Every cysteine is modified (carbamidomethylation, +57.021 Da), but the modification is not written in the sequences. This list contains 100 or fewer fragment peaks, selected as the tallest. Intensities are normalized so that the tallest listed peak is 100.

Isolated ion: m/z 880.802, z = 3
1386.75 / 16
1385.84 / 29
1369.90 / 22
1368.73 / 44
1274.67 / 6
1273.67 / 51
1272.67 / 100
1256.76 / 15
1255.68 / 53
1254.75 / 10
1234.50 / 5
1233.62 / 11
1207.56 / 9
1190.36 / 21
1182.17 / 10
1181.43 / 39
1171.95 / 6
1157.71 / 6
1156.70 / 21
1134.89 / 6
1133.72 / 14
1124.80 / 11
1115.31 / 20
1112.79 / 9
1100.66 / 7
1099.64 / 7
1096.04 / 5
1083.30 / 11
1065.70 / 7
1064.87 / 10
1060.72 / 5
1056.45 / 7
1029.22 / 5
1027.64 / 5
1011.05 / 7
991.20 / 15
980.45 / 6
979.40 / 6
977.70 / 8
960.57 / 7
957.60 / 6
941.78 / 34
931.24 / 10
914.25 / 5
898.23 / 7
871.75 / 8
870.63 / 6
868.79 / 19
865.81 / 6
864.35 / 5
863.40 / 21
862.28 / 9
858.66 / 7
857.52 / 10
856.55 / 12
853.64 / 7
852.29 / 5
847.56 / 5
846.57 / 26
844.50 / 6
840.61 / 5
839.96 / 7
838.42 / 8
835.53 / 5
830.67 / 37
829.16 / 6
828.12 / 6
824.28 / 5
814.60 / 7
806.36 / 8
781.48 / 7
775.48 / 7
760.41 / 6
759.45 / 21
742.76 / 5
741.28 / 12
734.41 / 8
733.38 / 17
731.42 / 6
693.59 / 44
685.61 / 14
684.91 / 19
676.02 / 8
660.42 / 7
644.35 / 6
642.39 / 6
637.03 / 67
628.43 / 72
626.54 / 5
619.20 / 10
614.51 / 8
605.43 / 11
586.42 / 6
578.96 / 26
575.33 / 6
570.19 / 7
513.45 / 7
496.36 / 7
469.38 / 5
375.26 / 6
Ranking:
1. QVALTFVDPQGVLPDDVLQETLSR	very high
Mods: none | Calculated mass: 2639.3806 Da | Bond coverage: 18 of 23 | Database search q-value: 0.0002 | Stretches of unproven order: Q1-V2, A3-L4, D8-P9, P14-D15, D16-V17
Marked peaks:
1272.67,y11
628.43,b12++
637.03,y11++
1255.68,b12
1273.67,y11 iso1
1368.73,b13
693.59,y12++
1181.43,b22-H2O++
941.78,y17++
1385.84,y12
578.96,b11++
846.57,y7
1369.90,b13 iso1
759.45,b7
1190.36,b22++
1156.70,b11
1115.31,y20++
733.38,y6
1386.75,y12 iso1
991.20,y18++
1133.72,b21++
856.55,b8-H2O
605.43,y5
1083.30,b20++
1124.80,b21-H2O++
1233.62,b23++
1254.75,y11-H2O
1064.87,y19++
1207.56,y22++
676.02,b13-H2O++
734.41,y6 iso1
513.45,b5
1099.64,b10
660.42,b6
642.39,b6-H2O
760.41,b7 iso1
1157.71,b11 iso1
375.26,y3
847.56,y7 iso1
1060.72,y9
835.53,y15++

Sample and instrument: Sample species: Mycobacterium tuberculosis variant bovis BCG. Recorded for this sample: strain: BCG; material: membrane vesicles; extract: SDS-PAGE in-gel tryptic digest. Digestion of the proteins employed trypsin. Acquisition was done on LTQ Orbitrap Velos Pro. Fragment masses are of low resolution, good to about 0.5 m/z.